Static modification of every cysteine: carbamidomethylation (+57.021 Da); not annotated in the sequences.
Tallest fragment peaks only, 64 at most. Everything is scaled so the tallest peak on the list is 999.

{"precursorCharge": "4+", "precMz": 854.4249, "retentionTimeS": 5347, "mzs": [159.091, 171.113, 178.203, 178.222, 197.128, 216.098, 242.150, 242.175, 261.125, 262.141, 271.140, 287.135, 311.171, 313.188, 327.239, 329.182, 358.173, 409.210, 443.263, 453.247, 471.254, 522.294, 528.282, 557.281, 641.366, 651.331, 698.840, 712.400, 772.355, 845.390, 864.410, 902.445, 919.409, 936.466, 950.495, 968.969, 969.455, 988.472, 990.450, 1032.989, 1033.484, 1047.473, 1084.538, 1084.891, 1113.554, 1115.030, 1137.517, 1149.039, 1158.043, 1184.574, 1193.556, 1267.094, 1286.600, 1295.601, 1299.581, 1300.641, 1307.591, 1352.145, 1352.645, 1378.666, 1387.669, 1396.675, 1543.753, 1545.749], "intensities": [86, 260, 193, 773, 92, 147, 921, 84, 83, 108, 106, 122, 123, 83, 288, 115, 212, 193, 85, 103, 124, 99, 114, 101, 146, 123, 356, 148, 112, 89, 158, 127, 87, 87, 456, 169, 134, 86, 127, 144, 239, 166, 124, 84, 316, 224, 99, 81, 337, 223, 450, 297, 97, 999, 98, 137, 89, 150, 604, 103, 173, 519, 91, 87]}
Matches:
1) LGALSGAAALGFASYGAHGAQFPDAYGK[GG]ELFDK: 0.98
Modified residues: a diglycine remnant of ubiquitin on K28
Explained intensity: 62%
Peak identities: 1295.60 -> y23^2+ | 242.15 -> b3 | 1396.68 -> y11 | 950.50 -> y7 | 1193.56 -> y21^2+ | 698.84 -> y11^2+ | 1158.04 -> y20^2+ | 1113.55 -> y8 | 1267.09 -> y22^2+ | 171.11 -> b2 | 1033.48 -> y18^2+ 13C | 1184.57 -> y9 | 409.21 -> y3 | 1387.67 -> y25^2+ | 968.97 -> y16^2+ | 1352.15 -> y24^2+ | 712.40 -> b9 | 216.10 -> int(SGA) | 641.37 -> b8 | 1032.99 -> y18^2+ | 651.33 -> y5 | 287.14 -> int(SGAA) | 329.18 -> int(GALS) | 772.36 -> y20^3+ | 262.14 -> y2 | 271.14 -> int(GAAA) | 1378.67 -> y11-H2O | 557.28 -> y8^2+ | 522.29 -> y4 | 1286.60 -> y23-H2O^2+ | 1543.75 -> y12 | 936.47 -> b21^2+ | 313.19 -> int(AALG) | 1149.04 -> y20-H2O^2+

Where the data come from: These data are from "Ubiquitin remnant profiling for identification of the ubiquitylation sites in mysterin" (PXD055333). Derived from Homo sapiens. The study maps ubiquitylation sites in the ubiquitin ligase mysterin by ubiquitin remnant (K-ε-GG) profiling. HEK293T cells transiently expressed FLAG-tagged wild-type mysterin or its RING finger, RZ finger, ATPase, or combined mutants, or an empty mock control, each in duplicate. Experimental condition: strain: HEK293T; material: cells; genotype: mysterin RING finger mutant (H4014N) overexpression; extract: K-ε-GG ubiquitin remnant peptide enrichment. Protease: trypsin. Run on Orbitrap Fusion Lumos, fragmented with HCD.